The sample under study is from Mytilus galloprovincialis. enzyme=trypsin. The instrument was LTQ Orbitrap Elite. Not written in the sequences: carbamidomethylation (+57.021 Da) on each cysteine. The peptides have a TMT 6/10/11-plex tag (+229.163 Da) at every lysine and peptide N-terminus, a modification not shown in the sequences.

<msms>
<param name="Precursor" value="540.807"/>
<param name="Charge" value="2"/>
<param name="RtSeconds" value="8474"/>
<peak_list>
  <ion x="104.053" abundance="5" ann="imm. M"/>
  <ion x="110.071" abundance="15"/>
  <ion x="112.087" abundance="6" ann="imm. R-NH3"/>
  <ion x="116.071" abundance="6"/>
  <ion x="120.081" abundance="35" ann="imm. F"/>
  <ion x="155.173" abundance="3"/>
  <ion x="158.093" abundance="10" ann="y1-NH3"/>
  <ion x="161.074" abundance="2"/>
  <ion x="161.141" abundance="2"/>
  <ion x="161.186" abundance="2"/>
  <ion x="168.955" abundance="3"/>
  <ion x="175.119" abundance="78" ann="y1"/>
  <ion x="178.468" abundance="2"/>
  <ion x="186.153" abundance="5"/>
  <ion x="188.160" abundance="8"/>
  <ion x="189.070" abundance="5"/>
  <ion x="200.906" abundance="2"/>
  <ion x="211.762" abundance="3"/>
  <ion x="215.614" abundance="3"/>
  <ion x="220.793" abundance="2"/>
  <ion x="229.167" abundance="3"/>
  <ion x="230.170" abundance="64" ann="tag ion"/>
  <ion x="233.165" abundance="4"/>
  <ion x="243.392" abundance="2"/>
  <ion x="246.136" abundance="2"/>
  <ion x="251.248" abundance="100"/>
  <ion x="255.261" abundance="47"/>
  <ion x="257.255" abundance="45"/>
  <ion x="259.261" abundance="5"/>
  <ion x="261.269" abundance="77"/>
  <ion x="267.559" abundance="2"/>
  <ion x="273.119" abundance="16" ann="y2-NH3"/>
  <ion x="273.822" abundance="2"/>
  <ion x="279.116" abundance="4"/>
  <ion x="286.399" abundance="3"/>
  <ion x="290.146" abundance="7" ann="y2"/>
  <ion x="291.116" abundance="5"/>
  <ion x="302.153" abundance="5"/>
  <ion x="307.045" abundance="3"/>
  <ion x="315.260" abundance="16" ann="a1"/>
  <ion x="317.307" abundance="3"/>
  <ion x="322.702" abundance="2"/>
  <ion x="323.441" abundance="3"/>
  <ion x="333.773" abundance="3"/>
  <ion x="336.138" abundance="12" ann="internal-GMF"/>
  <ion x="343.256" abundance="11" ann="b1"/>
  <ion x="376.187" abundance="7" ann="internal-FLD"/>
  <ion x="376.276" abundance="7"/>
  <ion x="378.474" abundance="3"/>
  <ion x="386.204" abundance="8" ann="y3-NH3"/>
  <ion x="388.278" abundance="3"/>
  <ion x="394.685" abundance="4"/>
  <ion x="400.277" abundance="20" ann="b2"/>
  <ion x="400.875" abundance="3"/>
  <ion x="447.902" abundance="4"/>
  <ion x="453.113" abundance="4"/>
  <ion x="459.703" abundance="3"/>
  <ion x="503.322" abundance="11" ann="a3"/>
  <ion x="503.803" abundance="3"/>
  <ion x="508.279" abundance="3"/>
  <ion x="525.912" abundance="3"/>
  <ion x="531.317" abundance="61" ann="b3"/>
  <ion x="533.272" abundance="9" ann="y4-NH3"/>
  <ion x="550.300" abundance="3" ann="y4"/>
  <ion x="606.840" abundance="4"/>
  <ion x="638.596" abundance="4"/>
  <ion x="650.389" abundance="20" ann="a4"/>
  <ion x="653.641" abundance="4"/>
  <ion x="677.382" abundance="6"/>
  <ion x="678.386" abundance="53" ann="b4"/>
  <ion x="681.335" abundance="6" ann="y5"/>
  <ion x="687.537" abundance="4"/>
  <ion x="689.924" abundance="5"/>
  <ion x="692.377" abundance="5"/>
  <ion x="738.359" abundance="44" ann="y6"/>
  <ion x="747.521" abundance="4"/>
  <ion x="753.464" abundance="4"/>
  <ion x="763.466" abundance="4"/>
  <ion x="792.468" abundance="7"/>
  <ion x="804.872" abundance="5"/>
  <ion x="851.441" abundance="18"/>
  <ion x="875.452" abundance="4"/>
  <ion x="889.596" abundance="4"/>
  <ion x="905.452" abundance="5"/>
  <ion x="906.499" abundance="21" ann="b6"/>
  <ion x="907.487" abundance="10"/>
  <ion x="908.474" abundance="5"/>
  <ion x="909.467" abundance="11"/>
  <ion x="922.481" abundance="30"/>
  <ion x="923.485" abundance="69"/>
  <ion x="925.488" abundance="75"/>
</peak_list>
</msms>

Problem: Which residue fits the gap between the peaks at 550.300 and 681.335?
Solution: A difference of 131.035 is observed; it matches methionine (M), residue mass 131.040.

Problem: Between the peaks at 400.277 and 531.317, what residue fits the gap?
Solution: The step is 131.040; methionine (M) has residue mass 131.040 and matches it.

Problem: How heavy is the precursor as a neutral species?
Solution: 1079.599 Da, obtained as 2 × (m/z − 1.00728).

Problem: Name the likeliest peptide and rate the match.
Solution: IGMFLDR
Chance of being right: 98%
Runners-up: n/a

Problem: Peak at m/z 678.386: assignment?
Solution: For m/z 678.386, the assignment is b4: the first 4 residues (IGMF), charge 1+.

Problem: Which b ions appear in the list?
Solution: b1, b2, b3, b4 and b6.

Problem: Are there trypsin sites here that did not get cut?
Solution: No.